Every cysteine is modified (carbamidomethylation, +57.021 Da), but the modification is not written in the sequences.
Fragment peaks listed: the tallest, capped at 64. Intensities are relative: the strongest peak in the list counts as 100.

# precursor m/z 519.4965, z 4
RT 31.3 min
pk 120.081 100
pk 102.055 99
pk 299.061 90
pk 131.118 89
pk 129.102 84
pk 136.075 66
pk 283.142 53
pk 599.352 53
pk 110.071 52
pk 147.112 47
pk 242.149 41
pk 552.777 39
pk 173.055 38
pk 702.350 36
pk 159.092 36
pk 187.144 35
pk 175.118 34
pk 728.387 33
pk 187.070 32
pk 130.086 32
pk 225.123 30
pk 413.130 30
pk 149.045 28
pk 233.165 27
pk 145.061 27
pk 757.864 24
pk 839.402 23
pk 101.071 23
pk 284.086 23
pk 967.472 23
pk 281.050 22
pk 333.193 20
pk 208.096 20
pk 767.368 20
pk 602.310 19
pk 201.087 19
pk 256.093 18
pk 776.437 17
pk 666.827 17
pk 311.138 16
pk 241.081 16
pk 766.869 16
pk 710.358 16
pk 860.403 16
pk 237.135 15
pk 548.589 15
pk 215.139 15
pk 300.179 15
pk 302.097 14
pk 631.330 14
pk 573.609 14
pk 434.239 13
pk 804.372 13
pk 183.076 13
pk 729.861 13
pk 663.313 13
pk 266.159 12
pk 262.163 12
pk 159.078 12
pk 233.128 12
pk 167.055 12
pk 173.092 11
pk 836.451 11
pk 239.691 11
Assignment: LQDGEEAEVHKEFETWK (0.99)
PTMs: none
Precursor mass error: -3.6 ppm
Cleavages seen: 13 of 16
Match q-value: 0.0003
Species: Salmo salar
Fragment matches:
147.112  y1
333.193  y2
434.239  y3
710.358  y5
839.402  y6
967.472  y7
552.777  y8++
602.310  y9++
666.827  y10++
702.350  y11++
766.869  y12++
573.609  y14+++
242.149  b2
129.102  y1-H2O
130.086  y1-NH3
757.864  y12-H2O++
225.123  b2-NH3
284.086  int(DGE-H2O)
302.097  int(DGE)
101.071  immonium Q
102.055  immonium E
110.071  immonium H
120.081  immonium F
159.092  immonium W
767.368  y12++ 13C

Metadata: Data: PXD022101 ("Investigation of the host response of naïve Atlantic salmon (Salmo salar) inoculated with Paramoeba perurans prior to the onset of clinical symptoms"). Taxon: Salmo salar. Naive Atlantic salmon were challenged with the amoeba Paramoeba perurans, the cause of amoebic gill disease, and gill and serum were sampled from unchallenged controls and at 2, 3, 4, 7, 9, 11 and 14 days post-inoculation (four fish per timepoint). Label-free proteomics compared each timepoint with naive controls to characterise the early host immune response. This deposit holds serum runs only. The sample: material: blood serum. The protease here was trypsin. Instrument: Q Exactive; fragmentation: HCD.